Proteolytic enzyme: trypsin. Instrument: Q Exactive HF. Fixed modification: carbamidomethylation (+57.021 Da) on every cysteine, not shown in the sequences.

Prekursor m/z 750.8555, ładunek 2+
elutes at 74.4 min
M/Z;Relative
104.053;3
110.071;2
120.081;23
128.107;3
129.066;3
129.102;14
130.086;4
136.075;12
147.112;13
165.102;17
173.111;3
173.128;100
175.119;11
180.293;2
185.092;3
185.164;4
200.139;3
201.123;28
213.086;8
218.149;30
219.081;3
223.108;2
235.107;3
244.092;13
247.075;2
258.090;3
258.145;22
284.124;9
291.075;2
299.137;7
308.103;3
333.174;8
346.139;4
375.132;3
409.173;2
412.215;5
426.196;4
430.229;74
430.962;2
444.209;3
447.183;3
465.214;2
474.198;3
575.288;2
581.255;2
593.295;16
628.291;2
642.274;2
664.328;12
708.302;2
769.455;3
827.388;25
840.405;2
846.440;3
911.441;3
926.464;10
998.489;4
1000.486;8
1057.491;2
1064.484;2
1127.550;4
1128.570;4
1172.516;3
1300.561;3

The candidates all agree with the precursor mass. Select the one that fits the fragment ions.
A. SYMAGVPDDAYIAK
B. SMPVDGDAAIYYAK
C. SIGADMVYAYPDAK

Pick C, SIGADMVYAYPDAK.

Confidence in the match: 99%
Labelled peaks: 104.053 immonium M, 129.066 int GA, 129.102 y1-H2O, 130.086 y1-NH3, 136.075 immonium Y, 147.112 y1, 173.128 a2, 185.092 int PD-CO, 200.139 y2-H2O, 201.123 b2, 213.086 int PD, 218.149 y2, 219.081 int DM-CO, 235.107 int YA, 244.092 int GAD, 247.075 int DM, 258.145 b3, 284.124 int PDA, 333.174 y3, 346.139 int DMV, 375.132 int GADM, 412.215 y4-H2O, 426.196 b5-H2O, 430.229 y4, 444.209 b5, 447.183 int AYPD, 465.214 int MVYA, 575.288 y5-H2O, 593.295 y5, 642.274 y12-NH3++, 664.328 y6, 827.388 y7, 926.464 y8, 1057.491 y9, 1172.516 y10